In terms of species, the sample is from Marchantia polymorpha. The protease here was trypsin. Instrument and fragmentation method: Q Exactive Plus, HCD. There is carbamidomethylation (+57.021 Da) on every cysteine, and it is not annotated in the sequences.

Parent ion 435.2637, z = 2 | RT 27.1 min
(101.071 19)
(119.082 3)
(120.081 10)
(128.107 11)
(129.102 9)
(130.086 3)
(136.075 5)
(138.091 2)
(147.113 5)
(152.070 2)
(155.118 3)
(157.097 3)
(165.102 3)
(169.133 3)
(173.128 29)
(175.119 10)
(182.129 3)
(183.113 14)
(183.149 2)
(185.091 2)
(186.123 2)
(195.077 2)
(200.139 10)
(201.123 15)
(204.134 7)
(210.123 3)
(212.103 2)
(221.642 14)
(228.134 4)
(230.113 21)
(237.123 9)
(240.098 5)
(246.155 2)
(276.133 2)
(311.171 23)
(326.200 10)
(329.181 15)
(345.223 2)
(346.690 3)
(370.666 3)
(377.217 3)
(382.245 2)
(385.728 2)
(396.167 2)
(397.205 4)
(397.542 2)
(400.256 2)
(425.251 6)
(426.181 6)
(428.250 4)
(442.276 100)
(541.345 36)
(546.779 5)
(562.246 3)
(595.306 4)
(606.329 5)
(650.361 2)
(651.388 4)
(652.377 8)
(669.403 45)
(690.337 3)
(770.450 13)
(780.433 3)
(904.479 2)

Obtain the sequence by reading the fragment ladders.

Neutral mass 868.513 Da (precursor m/z 435.2637, 2+).

We read the y series from the C-terminus, starting from water plus a proton (19.018):
y1 175.119: +156.101 = R
y2 246.155: +71.036 = A
y3 345.223: +99.068 = V
y4 442.276: +97.053 = P
y5 541.345: +99.069 = V
y6 669.403: +128.058 = Q
y7 770.450: +101.047 = T
The last y ion falls 99.07 short of MH+, which corresponds to V

Start at 1.007 (a proton) and follow the b series from the N-terminus:
b2 201.123: +200.116 = possibly L/I + S, or T + V
b3 329.181: +128.058 = Q
b4 428.250: +99.069 = V

Peptide: VTQVPVAR | calculated mass: 868.513 Da.

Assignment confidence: 99%
Peak identities: 101.071 imm Q | 173.128 a(2) | 175.119 y(1) | 183.113 b(2)-18 | 200.139 int. QV-28 | 201.123 b(2) | 212.103 int. TQ-18 | 221.642 y(4)(2+) | 228.134 int. QV | 230.113 int. TQ | 246.155 y(2) | 311.171 b(3)-18 | 329.181 b(3) | 345.223 y(3) | 377.217 y(7)-17(2+) | 385.728 y(7)(2+) | 400.256 a(4) | 425.251 y(4)-17 | 428.250 b(4) | 442.276 y(4) | 541.345 y(5) | 652.377 y(6)-17 | 669.403 y(6) | 770.450 y(7)